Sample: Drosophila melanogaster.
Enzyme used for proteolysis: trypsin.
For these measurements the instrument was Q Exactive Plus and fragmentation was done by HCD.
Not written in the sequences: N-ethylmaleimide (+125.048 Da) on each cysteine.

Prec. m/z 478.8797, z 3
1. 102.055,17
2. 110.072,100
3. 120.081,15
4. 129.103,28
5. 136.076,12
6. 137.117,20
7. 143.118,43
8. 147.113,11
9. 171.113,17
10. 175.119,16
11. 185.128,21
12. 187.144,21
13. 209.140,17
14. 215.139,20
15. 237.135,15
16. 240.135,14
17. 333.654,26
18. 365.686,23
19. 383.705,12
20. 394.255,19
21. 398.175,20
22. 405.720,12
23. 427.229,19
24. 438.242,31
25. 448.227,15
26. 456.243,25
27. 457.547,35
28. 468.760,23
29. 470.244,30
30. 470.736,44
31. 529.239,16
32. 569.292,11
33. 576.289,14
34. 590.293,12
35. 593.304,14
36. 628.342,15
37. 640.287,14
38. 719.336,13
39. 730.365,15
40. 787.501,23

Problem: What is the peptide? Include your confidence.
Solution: HVYEHEFNM(+15.99)GR, confident, 99%

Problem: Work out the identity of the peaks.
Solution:
  102.055 imm E
  110.072 imm H
  120.081 imm F
  136.076 imm Y
  175.119 y1
  209.140 a2
  237.135 b2
  333.654 b5++
  398.175 b6++
  457.547 parent-CH4SO+++
  529.239 b4
  576.289 y5-CH4SO
  640.287 y5